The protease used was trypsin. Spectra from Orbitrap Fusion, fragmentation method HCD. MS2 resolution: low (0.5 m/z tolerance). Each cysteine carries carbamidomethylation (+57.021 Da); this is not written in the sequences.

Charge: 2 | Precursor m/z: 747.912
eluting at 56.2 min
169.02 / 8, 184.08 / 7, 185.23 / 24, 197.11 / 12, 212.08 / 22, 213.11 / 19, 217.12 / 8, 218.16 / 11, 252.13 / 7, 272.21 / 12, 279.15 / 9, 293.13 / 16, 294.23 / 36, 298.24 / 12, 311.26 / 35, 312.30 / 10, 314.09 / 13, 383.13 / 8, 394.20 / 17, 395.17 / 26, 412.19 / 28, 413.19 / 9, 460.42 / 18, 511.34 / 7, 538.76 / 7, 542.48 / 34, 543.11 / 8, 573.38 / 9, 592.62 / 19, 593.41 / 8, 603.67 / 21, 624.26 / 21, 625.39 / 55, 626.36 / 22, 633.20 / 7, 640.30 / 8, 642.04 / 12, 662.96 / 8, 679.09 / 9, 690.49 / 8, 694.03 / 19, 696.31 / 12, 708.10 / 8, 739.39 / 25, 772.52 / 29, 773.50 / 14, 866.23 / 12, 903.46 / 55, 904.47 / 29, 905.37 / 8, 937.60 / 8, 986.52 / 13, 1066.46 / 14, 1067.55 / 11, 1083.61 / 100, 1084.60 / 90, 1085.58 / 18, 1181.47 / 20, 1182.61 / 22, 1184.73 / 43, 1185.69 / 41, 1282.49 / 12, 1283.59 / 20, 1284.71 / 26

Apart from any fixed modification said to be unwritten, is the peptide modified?
No, there is none to report.

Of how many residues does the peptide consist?
14 residues in total.

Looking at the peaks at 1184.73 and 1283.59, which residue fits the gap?
Taking the difference yields 98.86, in agreement with valine (V), residue mass 99.07.

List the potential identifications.
1. NPVTPGDQLILEAK, 99%

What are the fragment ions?
1083.61 y10+, 1184.73 y11+, 294.23 b3-NH3+, 311.26 b3+, 542.48 y10++, 412.19 b4+, 395.17 b4-NH3+, 212.08 b2+, 1283.59 y12+, 460.42 y4+, 394.20 b4-H2O+, 293.13 b3-H2O+, 986.52 y9+, 218.16 y2+, 413.19 b4+ iso1, 573.38 y5+, 633.20 y12-H2O++, 184.08 a2+

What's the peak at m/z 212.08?
The peak at m/z 212.08 comes from b2+, that is, the first 2 residues (NP), charge 1+.

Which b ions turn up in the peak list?
b2, b3 and b4.

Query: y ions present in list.
y2, y4, y5, y9, y10, y11 and y12.